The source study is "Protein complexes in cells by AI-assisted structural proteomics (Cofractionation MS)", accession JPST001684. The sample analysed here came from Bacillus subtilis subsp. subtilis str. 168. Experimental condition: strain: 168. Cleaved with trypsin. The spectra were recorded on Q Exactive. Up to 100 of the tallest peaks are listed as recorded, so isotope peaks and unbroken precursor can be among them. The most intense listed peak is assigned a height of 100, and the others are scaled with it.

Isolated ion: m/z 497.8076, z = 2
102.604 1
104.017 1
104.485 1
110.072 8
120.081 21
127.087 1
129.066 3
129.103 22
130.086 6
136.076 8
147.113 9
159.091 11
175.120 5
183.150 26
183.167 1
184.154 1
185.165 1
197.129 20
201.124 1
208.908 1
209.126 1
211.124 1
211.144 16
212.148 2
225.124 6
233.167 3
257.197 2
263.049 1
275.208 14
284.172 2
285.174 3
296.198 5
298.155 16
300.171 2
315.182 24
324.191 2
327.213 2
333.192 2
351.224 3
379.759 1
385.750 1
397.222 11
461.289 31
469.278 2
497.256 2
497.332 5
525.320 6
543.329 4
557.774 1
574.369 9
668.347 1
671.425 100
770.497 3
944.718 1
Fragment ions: y(1) +K (147.113) | y(2) +K (275.208) | y(3) +W (461.289) | y(4) +I (574.369) | y(5) +P (671.425) | y(6) +V (770.497) | y(6)^2+ (385.750) | b(2) +(pyro)-QI (225.124) | b(3) +V (324.191) | y(1)-H2O (129.103) | y(1)-NH3 (130.086) | y(2)-H2O (257.197) | a(2) (197.129) | a(3) (296.198) | int(PI-CO) (183.150) | int(PI) (211.144) | int(IW) (300.171) | int(WK) (315.182) | int(PIW) (397.222) | int(PIWK) (525.320) | imm W (159.091) | int(PI-CO) M+1 (184.154) | int(PI) M+1 (212.148)
Peptide: (pyro)-QIVPIWKK
Match probability: 0.99
Monoisotopic mass: 993.6011 Da
Mass error: -0.5 ppm
Explained intensity: 76%
Bonds covered: 6 of 7
Species: Bacillus subtilis
Observed mass: 993.601 Da